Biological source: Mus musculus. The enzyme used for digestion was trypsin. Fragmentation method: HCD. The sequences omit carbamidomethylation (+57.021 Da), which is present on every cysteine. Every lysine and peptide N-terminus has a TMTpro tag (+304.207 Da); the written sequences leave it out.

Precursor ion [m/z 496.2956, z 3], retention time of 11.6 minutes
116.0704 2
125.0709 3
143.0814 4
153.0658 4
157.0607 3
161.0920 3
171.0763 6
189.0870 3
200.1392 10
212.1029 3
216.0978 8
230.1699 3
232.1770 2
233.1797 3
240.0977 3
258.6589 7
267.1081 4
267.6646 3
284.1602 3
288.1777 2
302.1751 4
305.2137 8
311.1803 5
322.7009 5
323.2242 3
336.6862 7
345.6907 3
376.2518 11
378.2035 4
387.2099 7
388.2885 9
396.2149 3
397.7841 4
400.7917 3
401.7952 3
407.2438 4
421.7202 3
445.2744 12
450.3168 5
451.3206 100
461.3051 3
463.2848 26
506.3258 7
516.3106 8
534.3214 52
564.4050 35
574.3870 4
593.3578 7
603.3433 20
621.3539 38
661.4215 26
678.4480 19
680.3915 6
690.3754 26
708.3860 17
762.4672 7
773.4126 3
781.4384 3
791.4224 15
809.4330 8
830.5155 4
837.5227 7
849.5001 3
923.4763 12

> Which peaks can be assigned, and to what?
451.3206 (y1 +K), 564.4050 (y2 +L), 678.4480 (y3 +N), 376.2518 (b1 +A), 463.2848 (b2 +S), 534.3214 (b3 +A), 621.3539 (b4 +S), 708.3860 (b5 +S), 809.4330 (b6 +T), 923.4763 (b7 +N), 661.4215 (y3-17), 762.4672 (y4-17), 849.5001 (y5-17), 445.2744 (b2-18), 516.3106 (b3-18), 603.3433 (b4-18), 690.3754 (b5-18), 791.4224 (b6-18), 506.3258 (a3), 593.3578 (a4), 680.3915 (a5), 781.4384 (a6), 161.0920 (int ST-28), 171.0763 (int ST-18), 189.0870 (int ST), 216.0978 (int TN), 305.2137 (intact tag)

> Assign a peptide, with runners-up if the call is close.
#1 ASASSTNLK	0.99

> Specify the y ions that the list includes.
y1, y2 and y3.

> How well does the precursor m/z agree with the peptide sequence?
That is an error of +0.1 ppm, since the calculated m/z is 496.2955.

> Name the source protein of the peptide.
Citrate synthase, mitochondrial (Cs, Q9CZU6), residues 26 to 34; the same sequence is also encoded elsewhere (other genes: 1).